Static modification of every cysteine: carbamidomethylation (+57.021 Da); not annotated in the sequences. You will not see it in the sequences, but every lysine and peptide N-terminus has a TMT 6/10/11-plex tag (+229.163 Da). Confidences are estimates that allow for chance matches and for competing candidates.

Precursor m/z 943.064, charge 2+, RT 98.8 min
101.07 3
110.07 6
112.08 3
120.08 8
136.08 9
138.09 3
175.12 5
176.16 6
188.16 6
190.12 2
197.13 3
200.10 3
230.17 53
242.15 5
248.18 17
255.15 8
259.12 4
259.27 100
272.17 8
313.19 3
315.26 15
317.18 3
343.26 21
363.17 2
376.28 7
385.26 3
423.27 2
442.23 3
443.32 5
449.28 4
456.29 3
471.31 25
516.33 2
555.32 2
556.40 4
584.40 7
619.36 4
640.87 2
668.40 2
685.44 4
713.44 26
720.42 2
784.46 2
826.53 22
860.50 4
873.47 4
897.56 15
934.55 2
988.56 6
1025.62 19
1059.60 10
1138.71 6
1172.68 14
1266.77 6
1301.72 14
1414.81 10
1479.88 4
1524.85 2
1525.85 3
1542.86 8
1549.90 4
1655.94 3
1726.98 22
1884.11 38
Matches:
* LQIELAQLQYALPR (0.90)
Modified residues: only the fixed ones; Chemical formula: C84[13C]4H146N21[15N]O23; Monoisotopic mass: 1884.1036 Da; Intensity explained: 58%; Bonds covered: 13 of 13; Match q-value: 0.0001; Taxon: Bacillus subtilis; Precursor neutral mass: 1884.113 Da; Stretches of unproven order: none
Peak identities: whole tag at 230.17, b4 at 713.44, b2 at 471.31, b5 at 826.53, b1 at 343.26, b7 at 1025.62, a1 at 315.26, b6 at 897.56, y11 at 1301.72, y10 at 1172.68, y9 at 1059.60, y12 at 1414.81, immonium Y at 136.08, y2-NH3 at 255.15, y2 at 272.17, y13 at 1542.86, b3 at 584.40, y8 at 988.56, b9 at 1266.77, b8 at 1138.71, y1 at 175.12, a2 at 443.32, QI internal at 242.15, a3 at 556.40, a4 at 685.44, y5 at 619.36, y7 at 860.50, immonium Q at 101.07, y4 at 456.29, LAQ internal at 313.19, AQ internal at 200.10, y13-NH3 at 1525.85, ELAQ internal at 442.23, y3 at 385.26, y13-H2O at 1524.85, parent-NH3^2 at 934.55, QYA internal at 363.17

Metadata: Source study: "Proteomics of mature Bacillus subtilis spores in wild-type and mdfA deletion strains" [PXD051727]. Organism: Bacillus subtilis PY79. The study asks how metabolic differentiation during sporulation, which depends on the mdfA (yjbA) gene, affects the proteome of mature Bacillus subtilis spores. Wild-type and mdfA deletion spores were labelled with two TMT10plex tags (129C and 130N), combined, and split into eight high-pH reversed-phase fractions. Experimental condition: strain: PY79; material: mature spores; extract: high pH reversed-phase peptide fraction; fraction: 6. The protease here was trypsin. Spectra were acquired on Orbitrap Fusion.